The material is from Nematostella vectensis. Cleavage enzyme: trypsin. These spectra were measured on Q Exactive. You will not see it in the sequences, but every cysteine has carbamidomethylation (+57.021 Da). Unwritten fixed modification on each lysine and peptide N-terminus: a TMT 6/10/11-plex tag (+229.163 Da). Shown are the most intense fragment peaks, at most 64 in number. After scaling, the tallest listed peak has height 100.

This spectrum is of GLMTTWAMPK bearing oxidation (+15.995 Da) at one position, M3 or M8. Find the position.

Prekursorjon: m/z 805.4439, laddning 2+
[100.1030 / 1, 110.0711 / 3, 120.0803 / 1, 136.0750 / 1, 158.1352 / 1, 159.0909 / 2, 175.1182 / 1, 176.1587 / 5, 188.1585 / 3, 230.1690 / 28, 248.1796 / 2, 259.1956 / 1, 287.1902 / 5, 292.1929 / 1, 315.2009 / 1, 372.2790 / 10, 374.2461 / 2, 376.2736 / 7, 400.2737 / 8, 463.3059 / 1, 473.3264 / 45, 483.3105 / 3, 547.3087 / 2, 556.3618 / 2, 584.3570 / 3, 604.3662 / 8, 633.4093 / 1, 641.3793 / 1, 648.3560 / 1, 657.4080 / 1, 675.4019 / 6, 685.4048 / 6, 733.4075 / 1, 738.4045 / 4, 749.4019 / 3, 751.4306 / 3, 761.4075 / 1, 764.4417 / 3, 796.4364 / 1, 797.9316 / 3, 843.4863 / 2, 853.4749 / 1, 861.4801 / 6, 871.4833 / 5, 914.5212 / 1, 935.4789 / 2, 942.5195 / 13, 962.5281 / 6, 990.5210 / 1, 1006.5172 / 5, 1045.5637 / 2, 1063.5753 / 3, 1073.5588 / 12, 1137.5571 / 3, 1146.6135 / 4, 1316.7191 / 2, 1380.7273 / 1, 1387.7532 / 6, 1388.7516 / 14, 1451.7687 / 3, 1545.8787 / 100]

The peptide is GLM(ox)TTWAMPK; the site is M3. On the basis of y3 at 604.3662, y4 at 675.4019 and y6 at 962.5281, the site that fits is M3, not M8.

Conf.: 99%
Assigned peaks: 159.0909 is imm. W | 230.1690 is cleaved tag | 259.1956 is a1 | 287.1902 is b1 | 372.2790 is a2 | 376.2736 is y1 | 400.2737 is b2 | 473.3264 is y2 | 483.3105 is b3-CH4SO | 547.3087 is b3 | 584.3570 is b4-CH4SO | 604.3662 is y3 | 648.3560 is b4 | 675.4019 is y4 | 685.4048 is b5-CH4SO | 749.4019 is b5 | 796.4364 is p-H2O^2 | 861.4801 is y5 | 871.4833 is b6-CH4SO | 935.4789 is b6 | 942.5195 is b7-CH4SO | 962.5281 is y6 | 1006.5172 is b7 | 1045.5637 is y7-H2O | 1063.5753 is y7 | 1073.5588 is b8-CH4SO | 1137.5571 is b8 | 1146.6135 is y8-CH4SO